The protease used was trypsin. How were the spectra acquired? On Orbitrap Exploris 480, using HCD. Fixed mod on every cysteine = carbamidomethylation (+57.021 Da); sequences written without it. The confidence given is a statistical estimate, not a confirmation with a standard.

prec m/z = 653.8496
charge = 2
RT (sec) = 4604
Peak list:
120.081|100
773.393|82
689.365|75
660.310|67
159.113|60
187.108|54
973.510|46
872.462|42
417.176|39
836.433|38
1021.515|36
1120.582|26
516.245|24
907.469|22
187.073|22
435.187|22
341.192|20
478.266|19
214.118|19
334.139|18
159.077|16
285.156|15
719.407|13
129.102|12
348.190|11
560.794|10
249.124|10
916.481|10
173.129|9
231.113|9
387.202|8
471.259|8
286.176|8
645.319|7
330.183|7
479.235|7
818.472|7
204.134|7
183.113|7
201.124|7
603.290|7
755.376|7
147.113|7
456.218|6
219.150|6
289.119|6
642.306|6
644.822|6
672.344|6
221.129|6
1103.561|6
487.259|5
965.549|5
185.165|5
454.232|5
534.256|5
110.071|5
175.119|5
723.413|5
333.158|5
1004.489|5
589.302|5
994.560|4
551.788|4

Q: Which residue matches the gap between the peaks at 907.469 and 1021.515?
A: Taking the difference yields 114.046, in agreement with asparagine (N), residue mass 114.043.

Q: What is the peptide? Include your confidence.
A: SVVNAFPLMSNK (highly likely)

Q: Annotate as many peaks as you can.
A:
mz,ion
147.113,y1
348.190,y3
689.365,y6
836.433,y7
907.469,y8
1021.515,y9
1120.582,y10
560.794,y10^2
187.108,b2
286.176,b3
471.259,b5
129.102,y1-18
672.344,y6-17
1004.489,y9-17
1103.561,y10-17
551.788,y10-18^2
159.113,a2
214.118,int VN
285.156,int VNA
333.158,int NAF
120.081,imm. F
Likely also present: DAFTVLGFDHGK, 2+, precursor 653.82. Ions: b2 187.073, y2 204.134, b3 334.139, y3 341.192, b4 435.187, y4 456.218, b5 534.256, y5 603.290, y6 660.310, y7 773.393, y8 872.462, y9 973.510